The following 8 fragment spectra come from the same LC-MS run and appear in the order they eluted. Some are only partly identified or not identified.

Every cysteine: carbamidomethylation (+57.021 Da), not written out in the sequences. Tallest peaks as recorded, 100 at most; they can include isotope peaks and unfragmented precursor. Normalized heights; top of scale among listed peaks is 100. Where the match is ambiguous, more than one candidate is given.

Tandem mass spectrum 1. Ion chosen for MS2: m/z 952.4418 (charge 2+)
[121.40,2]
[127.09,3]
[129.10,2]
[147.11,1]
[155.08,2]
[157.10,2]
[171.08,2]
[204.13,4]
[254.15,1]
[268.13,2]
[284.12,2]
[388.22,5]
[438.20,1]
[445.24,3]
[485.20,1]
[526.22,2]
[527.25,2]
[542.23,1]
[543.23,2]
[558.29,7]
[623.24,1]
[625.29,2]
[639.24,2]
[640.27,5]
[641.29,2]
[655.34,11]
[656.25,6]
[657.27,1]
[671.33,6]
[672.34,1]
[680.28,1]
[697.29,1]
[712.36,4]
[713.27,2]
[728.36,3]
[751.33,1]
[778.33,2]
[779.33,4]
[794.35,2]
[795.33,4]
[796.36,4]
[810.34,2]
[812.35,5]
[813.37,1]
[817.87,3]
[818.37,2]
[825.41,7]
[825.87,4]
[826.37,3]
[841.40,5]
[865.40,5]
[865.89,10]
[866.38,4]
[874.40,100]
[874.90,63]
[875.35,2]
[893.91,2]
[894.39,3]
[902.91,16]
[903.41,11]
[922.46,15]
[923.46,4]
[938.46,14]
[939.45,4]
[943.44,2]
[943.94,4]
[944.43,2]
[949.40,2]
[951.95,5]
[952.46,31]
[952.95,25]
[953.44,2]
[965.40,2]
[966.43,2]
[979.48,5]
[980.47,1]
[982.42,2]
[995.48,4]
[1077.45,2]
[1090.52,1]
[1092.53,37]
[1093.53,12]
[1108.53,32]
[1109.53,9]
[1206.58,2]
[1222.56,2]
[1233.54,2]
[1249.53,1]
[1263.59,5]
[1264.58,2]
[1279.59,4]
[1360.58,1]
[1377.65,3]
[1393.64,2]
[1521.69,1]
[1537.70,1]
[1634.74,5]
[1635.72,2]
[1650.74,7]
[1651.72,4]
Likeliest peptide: VGP(ox)P(ox)GSNGNP(ox)GPP(ox)GPP(ox)GPSGK
Certainty: 0.45
Other candidates: VGP(ox)P(ox)GSNGNP(ox)GPPGP(ox)P(ox)GPSGK 0.15; VGP(ox)P(ox)GSNGNPGPP(ox)GP(ox)P(ox)GPSGK 0.05; other 0.35
Precursor neutral mass: 1902.869 Da
Ion assignments, taking the likeliest candidate: 127.09 internal GP-CO; 129.10 a2; 147.11 y1; 155.08 internal GP; 157.10 b2; 171.08 internal GP(ox); 204.13 y2; 268.13 internal P(ox)GP; 284.12 internal GP(ox)P(ox); 388.22 y4; 438.20 internal P(ox)GPP(ox)G; 445.24 y5; 485.20 internal P(ox)P(ox)GSN; 527.25 b6; 558.29 y6; 641.29 b7; 655.34 y7; 712.36 y8; 794.35 b9-H2O; 795.33 b9-NH3; 812.35 b9; 817.87 y18²⁺; 818.37 y18²⁺ 13C; 825.41 y9; 865.40 y19-H2O²⁺; 865.89 y19-NH3²⁺; 866.38 y19-NH3²⁺ 13C; 874.40 y19²⁺; 874.90 y19²⁺ 13C; 893.91 y20-H2O²⁺; 894.39 y20-NH3²⁺; 902.91 y20²⁺; 903.41 y20²⁺ 13C; 922.46 y10; 923.46 y10 13C; 943.44 p-H2O²⁺; 943.94 p-NH3²⁺; 944.43 p-NH3²⁺ 13C; 965.40 b11-NH3; 979.48 y11; 982.42 b11; 1092.53 y12; 1093.53 y12 13C; 1206.58 y13; 1249.53 b14; 1263.59 y14; 1377.65 y15; 1521.69 y17; 1634.74 y18

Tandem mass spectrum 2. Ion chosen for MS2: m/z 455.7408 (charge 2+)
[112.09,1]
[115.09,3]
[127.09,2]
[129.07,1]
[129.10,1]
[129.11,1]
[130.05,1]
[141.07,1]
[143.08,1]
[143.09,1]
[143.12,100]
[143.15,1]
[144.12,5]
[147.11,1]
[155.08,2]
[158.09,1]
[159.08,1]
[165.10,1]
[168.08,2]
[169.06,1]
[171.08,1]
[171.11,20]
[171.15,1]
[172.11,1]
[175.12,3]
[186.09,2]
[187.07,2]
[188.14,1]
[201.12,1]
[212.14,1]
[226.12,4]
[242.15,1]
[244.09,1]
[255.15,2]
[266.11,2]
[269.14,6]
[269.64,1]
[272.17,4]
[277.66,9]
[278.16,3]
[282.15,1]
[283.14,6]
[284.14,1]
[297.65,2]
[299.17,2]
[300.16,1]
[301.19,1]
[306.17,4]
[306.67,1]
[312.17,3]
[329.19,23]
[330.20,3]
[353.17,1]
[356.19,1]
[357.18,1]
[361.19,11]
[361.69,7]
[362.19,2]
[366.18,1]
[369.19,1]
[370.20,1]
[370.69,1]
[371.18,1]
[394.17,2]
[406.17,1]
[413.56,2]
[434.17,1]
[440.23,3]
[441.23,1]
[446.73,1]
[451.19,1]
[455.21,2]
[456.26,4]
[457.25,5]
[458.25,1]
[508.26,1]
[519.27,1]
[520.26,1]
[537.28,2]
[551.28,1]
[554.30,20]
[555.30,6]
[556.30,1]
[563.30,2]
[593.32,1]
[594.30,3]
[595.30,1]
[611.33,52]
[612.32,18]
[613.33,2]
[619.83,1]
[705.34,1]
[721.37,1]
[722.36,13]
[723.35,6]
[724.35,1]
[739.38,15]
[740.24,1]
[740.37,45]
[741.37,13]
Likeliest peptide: GIQ(deam)GPQGPR
Certainty: 0.95
Explained intensity: 78%
Cleavages seen: 6 of 8
Protein match: Collagen alpha-1(II) chain (COL2A1, P02458)
Location: 1107-1115
Organism: Homo sapiens
Precursor neutral mass: 909.467 Da
Ion assignments: 112.09 imm(R-NH3); 127.09 internal GP-CO; 129.11 imm(R); 143.12 a2; 144.12 a2 13C; 155.08 internal GP; 158.09 y1-NH3; 159.08 internal Q(deam)G-CO; 171.11 b2; 172.11 b2 13C; 175.12 y1; 186.09 internal QG; 187.07 internal Q(deam)G; 226.12 internal PQ; 255.15 y2-NH3; 269.14 y5-NH3²⁺; 269.64 y5-NH3²⁺ 13C; 272.17 y2; 277.66 y5²⁺; 278.16 y5²⁺ 13C; 282.15 b3-H2O; 283.14 internal GPQ; 284.14 internal GPQ 13C; 297.65 y6-NH3²⁺; 306.17 y6²⁺; 306.67 y6²⁺ 13C; 312.17 y3-NH3; 329.19 y3; 330.20 y3 13C; 357.18 b4; 370.69 y7²⁺; 440.23 y4-NH3; 441.23 y4-NH3 13C; 446.73 p-H2O²⁺; 537.28 y5-NH3; 554.30 y5; 555.30 y5 13C; 594.30 y6-NH3; 611.33 y6; 612.32 y6 13C; 613.33 y6 13C2; 740.37 y7; 741.37 y7 13C

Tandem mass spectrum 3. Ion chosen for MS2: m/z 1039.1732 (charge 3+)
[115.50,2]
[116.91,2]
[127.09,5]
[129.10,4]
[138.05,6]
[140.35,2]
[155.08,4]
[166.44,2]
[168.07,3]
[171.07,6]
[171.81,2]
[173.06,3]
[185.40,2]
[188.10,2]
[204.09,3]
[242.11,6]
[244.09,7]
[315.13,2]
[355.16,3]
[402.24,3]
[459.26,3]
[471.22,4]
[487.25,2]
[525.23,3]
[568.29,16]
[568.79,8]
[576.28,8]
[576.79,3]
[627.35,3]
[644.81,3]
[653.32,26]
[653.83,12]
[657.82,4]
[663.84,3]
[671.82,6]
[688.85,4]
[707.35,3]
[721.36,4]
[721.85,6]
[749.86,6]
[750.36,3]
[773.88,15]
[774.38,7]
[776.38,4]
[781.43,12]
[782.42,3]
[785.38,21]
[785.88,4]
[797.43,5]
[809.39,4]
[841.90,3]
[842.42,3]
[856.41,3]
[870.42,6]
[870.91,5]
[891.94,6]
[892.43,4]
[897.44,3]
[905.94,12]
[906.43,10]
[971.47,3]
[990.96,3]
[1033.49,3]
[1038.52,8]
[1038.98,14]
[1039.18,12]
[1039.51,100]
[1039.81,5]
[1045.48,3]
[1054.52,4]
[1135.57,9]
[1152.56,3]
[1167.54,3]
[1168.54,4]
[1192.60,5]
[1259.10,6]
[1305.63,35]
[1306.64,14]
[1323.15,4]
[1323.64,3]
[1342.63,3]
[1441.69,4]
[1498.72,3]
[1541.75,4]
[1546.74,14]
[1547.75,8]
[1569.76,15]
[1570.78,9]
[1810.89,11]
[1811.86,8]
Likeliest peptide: DGAAGVKGDRGETGAVGAP(ox)GAP(ox)GPP(ox)GSPGPAGPTGK
Certainty: 0.65
Other candidates: other 0.35
Precursor neutral mass: 3114.498 Da
Ion assignments: 127.09 internal GP-CO; 129.10 y1-H2O; 155.08 internal GP; 171.07 internal P(ox)G; 173.06 b2; 242.11 internal GAP(ox); 244.09 b3; 315.13 b4; 355.16 internal P(ox)GAP(ox); 402.24 y4; 459.26 y5; 471.22 b6; 525.23 internal P(ox)GPP(ox)GS; 568.29 y13²⁺; 568.79 y13²⁺ 13C; 627.35 y7; 644.81 y15-NH3²⁺; 653.32 y15²⁺; 653.83 y15²⁺ 13C; 671.82 b15²⁺; 688.85 y16²⁺; 721.36 b16²⁺; 749.86 b17²⁺; 750.36 b17²⁺ 13C; 773.88 y18²⁺; 774.38 y18²⁺ 13C; 776.38 b18-H2O²⁺; 781.43 y9; 785.38 b18²⁺; 785.88 b18²⁺ 13C; 809.39 y19²⁺; 841.90 b19²⁺; 870.42 b20²⁺; 897.44 b21-NH3²⁺; 905.94 b21²⁺; 906.43 b21²⁺ 13C; 990.96 b23²⁺; 1033.49 p-NH3³⁺; 1135.57 y13; 1192.60 y14; 1259.10 y29²⁺; 1305.63 y15; 1306.64 y15 13C; 1323.15 y30²⁺; 1323.64 y30²⁺ 13C; 1342.63 b15; 1441.69 b16; 1498.72 b17; 1546.74 y18; 1547.75 y18 13C; 1569.76 b18; 1810.89 b21

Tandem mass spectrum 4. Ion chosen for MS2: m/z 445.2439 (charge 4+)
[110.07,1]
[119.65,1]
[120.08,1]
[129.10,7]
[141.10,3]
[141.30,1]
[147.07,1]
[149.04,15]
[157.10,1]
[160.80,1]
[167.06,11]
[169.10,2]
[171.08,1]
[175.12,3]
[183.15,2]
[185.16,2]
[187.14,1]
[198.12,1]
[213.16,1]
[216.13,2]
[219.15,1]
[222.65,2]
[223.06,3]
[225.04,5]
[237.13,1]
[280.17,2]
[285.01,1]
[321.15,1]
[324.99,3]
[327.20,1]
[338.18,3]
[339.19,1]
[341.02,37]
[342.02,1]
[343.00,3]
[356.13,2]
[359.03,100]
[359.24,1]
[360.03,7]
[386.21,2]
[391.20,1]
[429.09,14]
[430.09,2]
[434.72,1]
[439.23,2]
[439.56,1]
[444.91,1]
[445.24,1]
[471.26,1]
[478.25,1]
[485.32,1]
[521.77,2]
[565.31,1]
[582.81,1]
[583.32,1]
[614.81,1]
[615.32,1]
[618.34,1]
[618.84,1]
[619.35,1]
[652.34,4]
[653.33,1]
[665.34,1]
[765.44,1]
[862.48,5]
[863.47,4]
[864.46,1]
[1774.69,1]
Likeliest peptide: VLVHTSVSPSPDN(deam)LRR
Certainty: 0.90
Explained intensity: 7%
Cleavages seen: 9 of 15
Protein match: Chordin-like protein 2 (CHRDL2, Q6WN34)
Location: 338-353
Organism: Homo sapiens
Precursor neutral mass: 1776.946 Da
Ion assignments: 110.07 imm(H); 175.12 y1; 185.16 a2; 213.16 b2; 222.65 y3²⁺; 280.17 y4²⁺; 386.21 y6²⁺; 445.24 p⁴⁺; 478.25 y8²⁺; 521.77 y9²⁺; 614.81 y11²⁺; 615.32 y11²⁺ 13C; 665.34 y12²⁺

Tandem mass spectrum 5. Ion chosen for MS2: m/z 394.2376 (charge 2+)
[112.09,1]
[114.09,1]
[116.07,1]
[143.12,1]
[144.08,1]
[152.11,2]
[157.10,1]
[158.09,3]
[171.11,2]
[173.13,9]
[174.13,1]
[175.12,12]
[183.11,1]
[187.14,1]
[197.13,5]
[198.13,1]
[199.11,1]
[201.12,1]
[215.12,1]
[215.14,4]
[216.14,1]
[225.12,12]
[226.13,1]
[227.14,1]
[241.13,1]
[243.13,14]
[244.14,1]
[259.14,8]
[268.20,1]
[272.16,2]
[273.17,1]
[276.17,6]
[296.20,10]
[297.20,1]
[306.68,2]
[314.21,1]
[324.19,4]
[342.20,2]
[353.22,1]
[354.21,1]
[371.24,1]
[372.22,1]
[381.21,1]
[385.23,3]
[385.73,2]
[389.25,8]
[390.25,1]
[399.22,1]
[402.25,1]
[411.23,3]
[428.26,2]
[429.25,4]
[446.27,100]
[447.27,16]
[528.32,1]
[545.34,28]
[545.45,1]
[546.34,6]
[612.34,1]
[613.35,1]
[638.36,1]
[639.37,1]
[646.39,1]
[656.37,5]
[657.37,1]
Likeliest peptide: (fo)-LTVGLTR
Certainty: 0.85
Other candidates: other 0.15
Explained intensity: 85%
Cleavages seen: 6 of 6
Protein match: Fibronectin (FN1, P02751)
Location: 1029-1035
Organism: Homo sapiens
Precursor neutral mass: 786.461 Da
Ion assignments: 112.09 imm(R-NH3); 114.09 a1; 143.12 internal GL-CO; 157.10 internal VG; 158.09 y1-NH3; 171.11 internal GL; 173.13 internal TV-CO; 174.13 internal TV-CO 13C; 175.12 y1; 183.11 internal TV-H2O; 201.12 internal TV; 215.14 a2; 225.12 b2-H2O; 226.13 b2-H2O 13C; 243.13 b2; 244.14 b2 13C; 259.14 y2-NH3; 272.16 internal GLT; 273.17 y5²⁺; 276.17 y2; 314.21 a3; 324.19 b3-H2O; 342.20 b3; 372.22 y3-NH3; 381.21 b4-H2O; 385.23 p-H2O²⁺; 385.73 p-H2O²⁺ 13C; 389.25 y3; 390.25 y3 13C; 399.22 b4; 428.26 y4-H2O; 429.25 y4-NH3; 446.27 y4; 447.27 y4 13C; 528.32 y5-NH3; 545.34 y5; 546.34 y5 13C; 646.39 y6

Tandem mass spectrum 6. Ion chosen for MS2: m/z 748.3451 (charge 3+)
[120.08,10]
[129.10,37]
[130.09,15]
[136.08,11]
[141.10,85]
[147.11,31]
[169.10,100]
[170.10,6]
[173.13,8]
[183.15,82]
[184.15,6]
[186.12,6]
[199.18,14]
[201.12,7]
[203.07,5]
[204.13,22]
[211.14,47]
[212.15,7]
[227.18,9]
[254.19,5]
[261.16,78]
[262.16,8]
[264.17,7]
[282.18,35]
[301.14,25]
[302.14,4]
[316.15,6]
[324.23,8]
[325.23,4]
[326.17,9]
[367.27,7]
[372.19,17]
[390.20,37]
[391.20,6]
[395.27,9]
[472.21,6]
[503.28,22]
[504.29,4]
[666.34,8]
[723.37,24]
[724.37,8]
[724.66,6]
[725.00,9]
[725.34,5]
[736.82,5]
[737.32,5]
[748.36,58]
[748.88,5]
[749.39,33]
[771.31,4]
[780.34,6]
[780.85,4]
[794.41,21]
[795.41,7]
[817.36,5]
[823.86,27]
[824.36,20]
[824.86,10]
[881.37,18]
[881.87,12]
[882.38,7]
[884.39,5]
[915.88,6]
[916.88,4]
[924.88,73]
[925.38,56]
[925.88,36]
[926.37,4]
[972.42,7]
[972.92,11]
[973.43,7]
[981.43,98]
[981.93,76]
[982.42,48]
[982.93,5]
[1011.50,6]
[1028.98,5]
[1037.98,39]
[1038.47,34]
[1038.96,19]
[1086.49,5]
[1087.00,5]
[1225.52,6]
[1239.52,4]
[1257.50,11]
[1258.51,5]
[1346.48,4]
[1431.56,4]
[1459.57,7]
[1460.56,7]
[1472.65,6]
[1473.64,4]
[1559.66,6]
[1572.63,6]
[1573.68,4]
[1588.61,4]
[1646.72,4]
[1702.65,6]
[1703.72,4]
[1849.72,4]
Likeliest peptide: APILSDSSCKSAYP(ox)GQITSNM
Certainty: 0.25
Other candidates: other 0.75
Precursor neutral mass: 2242.013 Da
Ion assignments: 136.08 imm(Y); 141.10 a2; 169.10 b2; 170.10 b2 13C; 173.13 internal LS-CO; 183.15 internal PI-CO; 184.15 internal PI-CO 13C; 199.18 internal IL-CO; 201.12 internal LS; 203.07 internal SD; 211.14 internal PI; 212.15 internal PI 13C; 227.18 internal IL; 254.19 a3; 264.17 b3-H2O; 282.18 b3; 316.15 internal LSD; 324.23 internal PIL; 367.27 a4; 395.27 b4; 666.34 b7-H2O; 724.66 y20³⁺; 725.00 y20³⁺ 13C; 725.34 y20³⁺ 13C2; 736.82 y13²⁺; 737.32 y13²⁺ 13C; 780.34 y14²⁺; 823.86 y15²⁺; 824.36 y15²⁺ 13C; 824.86 y15²⁺ 13C2; 881.37 y16²⁺; 881.87 y16²⁺ 13C; 915.88 y17-H2O²⁺; 924.88 y17²⁺; 925.38 y17²⁺ 13C; 925.88 y17²⁺ 13C2; 972.42 y18-H2O²⁺; 972.92 y18-NH3²⁺; 973.43 y18-NH3²⁺ 13C; 981.43 y18²⁺; 981.93 y18²⁺ 13C; 982.42 y18²⁺ 13C2; 982.93 y18²⁺ 13C3; 1028.98 y19-H2O²⁺; 1037.98 y19²⁺; 1038.47 y19²⁺ 13C; 1038.96 y19²⁺ 13C2; 1086.49 y20²⁺; 1087.00 y20²⁺ 13C; 1472.65 y13; 1559.66 y14; 1646.72 y15

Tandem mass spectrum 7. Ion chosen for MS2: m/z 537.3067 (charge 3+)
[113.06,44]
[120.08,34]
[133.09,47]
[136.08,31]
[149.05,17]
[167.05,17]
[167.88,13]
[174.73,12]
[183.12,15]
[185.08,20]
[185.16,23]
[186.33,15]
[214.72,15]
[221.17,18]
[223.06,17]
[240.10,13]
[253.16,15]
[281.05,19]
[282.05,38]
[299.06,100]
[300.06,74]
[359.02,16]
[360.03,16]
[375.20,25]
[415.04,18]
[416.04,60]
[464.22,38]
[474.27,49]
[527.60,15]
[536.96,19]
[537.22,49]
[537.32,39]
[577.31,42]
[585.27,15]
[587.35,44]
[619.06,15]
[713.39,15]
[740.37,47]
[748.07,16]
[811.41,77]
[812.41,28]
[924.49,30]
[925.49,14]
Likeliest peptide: (fo)-GLQHLYALVLVNNK
Certainty: 0.85
Other candidates: other 0.15
Explained intensity: 33%
Cleavages seen: 8 of 13
Protein match: Biglycan (BGN, P21810)
Location: 112-125
Organism: Homo sapiens
Precursor neutral mass: 1608.898 Da
Ion assignments: 136.08 imm(Y); 375.20 y3; 464.22 b4; 474.27 y4; 577.31 b5; 587.35 y5; 740.37 b6; 811.41 b7; 812.41 b7 13C; 924.49 b8; 925.49 b8 13C

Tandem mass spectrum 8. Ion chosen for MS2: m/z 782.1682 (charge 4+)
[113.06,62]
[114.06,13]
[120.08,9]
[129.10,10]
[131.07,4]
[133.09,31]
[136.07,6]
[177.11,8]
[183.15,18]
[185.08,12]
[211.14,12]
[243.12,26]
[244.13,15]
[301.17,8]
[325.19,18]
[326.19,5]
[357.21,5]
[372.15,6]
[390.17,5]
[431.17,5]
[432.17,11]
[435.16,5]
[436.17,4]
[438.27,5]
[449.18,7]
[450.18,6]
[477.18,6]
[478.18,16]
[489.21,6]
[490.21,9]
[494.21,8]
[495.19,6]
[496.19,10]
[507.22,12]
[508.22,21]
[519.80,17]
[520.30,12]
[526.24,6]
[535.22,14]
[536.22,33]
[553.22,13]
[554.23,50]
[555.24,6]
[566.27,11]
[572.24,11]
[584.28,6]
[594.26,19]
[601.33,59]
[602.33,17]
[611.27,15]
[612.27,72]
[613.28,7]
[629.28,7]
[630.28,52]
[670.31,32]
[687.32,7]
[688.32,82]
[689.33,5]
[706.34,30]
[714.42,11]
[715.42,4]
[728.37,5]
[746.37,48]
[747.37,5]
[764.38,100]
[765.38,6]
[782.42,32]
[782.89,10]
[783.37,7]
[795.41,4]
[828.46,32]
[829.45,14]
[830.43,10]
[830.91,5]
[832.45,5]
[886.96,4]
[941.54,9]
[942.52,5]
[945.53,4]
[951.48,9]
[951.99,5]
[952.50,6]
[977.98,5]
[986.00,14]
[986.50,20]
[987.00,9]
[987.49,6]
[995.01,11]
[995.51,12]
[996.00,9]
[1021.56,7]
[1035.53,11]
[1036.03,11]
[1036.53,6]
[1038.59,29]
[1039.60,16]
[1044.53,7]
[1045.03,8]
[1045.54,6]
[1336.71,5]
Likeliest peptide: KLN(deam)NLTFLYLDHN(deam)ALESVPLNLPESLR
Certainty: 0.90
Other candidates: KLNN(deam)LTFLYLDHN(deam)ALESVPLNLPESLR 0.05
Explained intensity: 29%
Cleavages seen: 13 of 26
Protein match: Mimecan (OGN, P20774)
Location: 211-237
Organism: Homo sapiens
Precursor neutral mass: 3124.644 Da
Ion assignments, taking the likeliest candidate: 120.08 imm(F); 136.07 imm(Y); 301.17 y5²⁺; 325.19 internal PLN; 326.19 internal PLN 13C; 357.21 b3; 438.27 internal PLNL; 519.80 y9²⁺; 520.30 y9²⁺ 13C; 601.33 y5; 602.33 y5 13C; 714.42 y6; 715.42 y6 13C; 828.46 y7; 830.43 b14²⁺; 832.45 b7; 886.96 b15²⁺; 941.54 y8; 945.53 b8; 951.48 b16²⁺; 986.00 b17-H2O²⁺; 986.50 b17-NH3²⁺; 987.00 b17-NH3²⁺ 13C; 987.49 b17-NH3²⁺ 13C2; 995.01 b17²⁺; 995.51 b17²⁺ 13C; 996.00 b17²⁺ 13C2; 1021.56 y9-NH3; 1035.53 b18-H2O²⁺; 1036.03 b18-H2O²⁺ 13C; 1036.53 b18-H2O²⁺ 13C2; 1038.59 y9; 1039.60 y9 13C; 1044.53 b18²⁺; 1045.03 b18²⁺ 13C; 1045.54 b18²⁺ 13C2; 1336.71 b11

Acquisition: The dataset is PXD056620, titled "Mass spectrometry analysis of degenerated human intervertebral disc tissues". Origin (species): Homo sapiens. Enzyme used for proteolysis: trypsin. Instrument and fragmentation method: Q Exactive HF, HCD.